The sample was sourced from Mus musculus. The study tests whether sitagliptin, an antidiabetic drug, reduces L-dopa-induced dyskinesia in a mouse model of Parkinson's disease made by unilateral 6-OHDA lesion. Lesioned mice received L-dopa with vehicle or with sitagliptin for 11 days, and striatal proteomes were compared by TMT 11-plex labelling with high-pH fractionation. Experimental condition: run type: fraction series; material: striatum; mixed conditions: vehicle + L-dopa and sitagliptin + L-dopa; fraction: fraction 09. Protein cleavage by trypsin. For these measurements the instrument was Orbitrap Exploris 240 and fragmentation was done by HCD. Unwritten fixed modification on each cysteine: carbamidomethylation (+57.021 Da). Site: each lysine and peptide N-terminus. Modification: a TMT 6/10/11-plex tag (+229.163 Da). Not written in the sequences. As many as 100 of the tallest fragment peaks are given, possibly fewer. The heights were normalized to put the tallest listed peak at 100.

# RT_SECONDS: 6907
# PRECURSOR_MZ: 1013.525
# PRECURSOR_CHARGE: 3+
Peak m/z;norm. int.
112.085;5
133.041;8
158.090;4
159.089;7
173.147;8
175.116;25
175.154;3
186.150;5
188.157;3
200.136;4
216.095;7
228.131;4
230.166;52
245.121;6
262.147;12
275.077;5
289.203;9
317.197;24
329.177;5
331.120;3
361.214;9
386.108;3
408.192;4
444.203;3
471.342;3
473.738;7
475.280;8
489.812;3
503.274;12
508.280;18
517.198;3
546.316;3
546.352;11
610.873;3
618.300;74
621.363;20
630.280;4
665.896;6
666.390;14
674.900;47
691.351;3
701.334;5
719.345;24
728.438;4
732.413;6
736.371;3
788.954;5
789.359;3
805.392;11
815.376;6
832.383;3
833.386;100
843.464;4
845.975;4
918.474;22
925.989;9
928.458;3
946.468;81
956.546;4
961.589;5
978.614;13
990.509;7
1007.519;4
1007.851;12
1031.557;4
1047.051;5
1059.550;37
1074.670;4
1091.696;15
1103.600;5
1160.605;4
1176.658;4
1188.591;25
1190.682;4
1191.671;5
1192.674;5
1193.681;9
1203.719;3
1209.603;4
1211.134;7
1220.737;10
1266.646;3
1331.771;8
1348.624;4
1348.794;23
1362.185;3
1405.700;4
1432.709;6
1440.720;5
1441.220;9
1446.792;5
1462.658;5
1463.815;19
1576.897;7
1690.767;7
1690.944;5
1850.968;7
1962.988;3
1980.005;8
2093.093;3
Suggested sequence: SWDTNLIECNLDQELKLFVSR (0.99)
Modifications: only the fixed ones
Elemental formula: C129[13C]8H218N32[15N]2O41S
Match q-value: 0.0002
Observed mass: 3037.553 Da
Residues whose order the peaks leave open: none
Assignments:
  112.085 imm(R-NH3)
  133.041 imm(C(cam))
  158.090 y1-NH3+
  159.089 imm(W)
  175.116 y1+
  200.136 internal NL-CO
  216.095 internal TN
  228.131 internal NL
  230.166 cleaved tag
  245.121 y2-NH3+
  262.147 y2+
  275.077 internal CN
  289.203 a1+
  317.197 b1+
  329.177 internal TNL
  331.120 internal DTN
  361.214 y3+
  444.203 internal DTNL
  471.342 internal LK
  475.280 a2+
  489.812 y6++
  503.274 b2+
  508.280 y4+
  517.198 internal WDTN
  546.352 y7++
  610.873 y8++
  618.300 b3+
  621.363 y5+
  665.896 y9-H2O++
  666.390 y9-NH3++
  674.900 y9++
  691.351 a4+
  701.334 b4-H2O+
  719.345 b4+
  728.438 internal QELK
  732.413 y10++
  788.954 y11++
  805.392 a5+
  815.376 b5-H2O+
  833.386 b5+
  845.975 y12++
  918.474 a6+
  925.989 y13++
  928.458 b6-H2O+
  946.468 b6+
  961.589 y6-NH3+
  978.614 y6+
  990.509 y14++
  1007.519 precursor-H2O+++
  1007.851 precursor-NH3+++
  1031.557 a7+
  1047.051 y15++
  1059.550 b7+
  1074.670 y7-NH3+
  1091.696 y7+
  1103.600 y16++
  1160.605 y17++
  1188.591 b8+
  1203.719 y8-NH3+
  1209.603 b16++
  1211.134 y18++
  1220.737 y8+
  1331.771 y9-NH3+
  1348.624 b9+
  1348.794 y9+
  1446.792 y10-NH3+
  1462.658 b10+
  1463.815 y10+
  1576.897 y11+
  1690.767 b12+
  1690.944 y12+
  1850.968 y13+
  1962.988 y14-NH3+
  1980.005 y14+
  2093.093 y15+